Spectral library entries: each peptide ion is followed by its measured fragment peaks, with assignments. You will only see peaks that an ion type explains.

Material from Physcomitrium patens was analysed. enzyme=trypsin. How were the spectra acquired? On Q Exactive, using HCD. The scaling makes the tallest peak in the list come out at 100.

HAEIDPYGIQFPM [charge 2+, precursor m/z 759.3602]
> 110.072   8 imm H
> 120.081   26 imm F
> 136.075   9 imm Y
> 209.102   8 b2+
> 247.111   100 y2+
> 566.256   16 b5+
> 883.378   17 b8+
> 996.462   8 b9+
> 1124.523   15 b10+
> 1271.570   12 b11+
Assignment confidence: 99%

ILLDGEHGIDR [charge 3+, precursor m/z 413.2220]
> 110.072   29 imm H
> 175.119   61 y1+
> 199.180   100 a2+
> 201.123   19 int(LD-CO)
> 227.175   40 b2+
> 229.118   12 int(LD)
> 299.159   42 y5++
> 392.190   51 y7++
> 449.703   53 y8++
> 460.250   36 y4+
> 497.239   23 y9-H2O++
> 506.244   56 y9++
> 597.309   29 y5+
> 783.374   21 y7+
> 898.404   46 y8+
Assignment confidence: 99%